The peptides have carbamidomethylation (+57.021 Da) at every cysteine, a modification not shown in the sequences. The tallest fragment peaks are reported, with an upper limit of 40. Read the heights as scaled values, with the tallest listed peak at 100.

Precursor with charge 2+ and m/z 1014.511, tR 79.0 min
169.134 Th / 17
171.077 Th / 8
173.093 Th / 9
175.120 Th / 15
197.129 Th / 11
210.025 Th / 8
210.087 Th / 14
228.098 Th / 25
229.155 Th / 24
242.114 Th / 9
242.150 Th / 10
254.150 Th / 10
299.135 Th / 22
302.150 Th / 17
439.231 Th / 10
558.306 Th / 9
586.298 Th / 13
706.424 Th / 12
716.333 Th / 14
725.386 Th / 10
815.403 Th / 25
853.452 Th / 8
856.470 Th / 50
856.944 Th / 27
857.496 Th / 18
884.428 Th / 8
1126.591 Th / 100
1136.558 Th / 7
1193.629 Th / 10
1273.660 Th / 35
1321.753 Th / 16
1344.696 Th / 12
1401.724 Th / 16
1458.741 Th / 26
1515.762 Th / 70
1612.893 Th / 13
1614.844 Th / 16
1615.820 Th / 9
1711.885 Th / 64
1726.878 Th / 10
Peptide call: GSTAPVGGGAFPTIVEREPW
P(correct): 99%
Lower-ranked matches: none
Modified residues: none
Precursor neutral mass: 2027.007 Da
Residues whose order the peaks leave open: G1-A4, P12-I14, E16-E18, P19-W20
Peak annotations:
169.134 Th / 17 int(PV-CO)
171.077 Th / 8 unassigned
173.093 Th / 9 int(TA)
175.120 Th / 15 unassigned
197.129 Th / 11 int(PV)
210.025 Th / 8 unassigned
210.087 Th / 14 unassigned
228.098 Th / 25 b3-H2O
229.155 Th / 24 unassigned
242.114 Th / 9 unassigned
242.150 Th / 10 unassigned
254.150 Th / 10 int(PVG)
299.135 Th / 22 b4-H2O
302.150 Th / 17 y2
439.231 Th / 10 int(PVGGGA)
558.306 Th / 9 unassigned
586.298 Th / 13 unassigned
706.424 Th / 12 unassigned
716.333 Th / 14 y5
725.386 Th / 10 unassigned
815.403 Th / 25 y6
853.452 Th / 8 unassigned
856.470 Th / 50 unassigned
856.944 Th / 27 unassigned
857.496 Th / 18 unassigned
884.428 Th / 8 b11-H2O
1126.591 Th / 100 y9
1136.558 Th / 7 unassigned
1193.629 Th / 10 unassigned
1273.660 Th / 35 y10
1321.753 Th / 16 unassigned
1344.696 Th / 12 y11
1401.724 Th / 16 y12
1458.741 Th / 26 y13
1515.762 Th / 70 y14
1612.893 Th / 13 unassigned
1614.844 Th / 16 y15
1615.820 Th / 9 unassigned
1711.885 Th / 64 y16
1726.878 Th / 10 b18

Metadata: The biological source of the sample is Homo sapiens. Recorded for this sample: material: lung tissue; clinical group: lung adenocarcinoma tumor; method: nanoLC-MS/MS, Q Exactive Plus, data-dependent, label-free. Precursors were fragmented using HCD.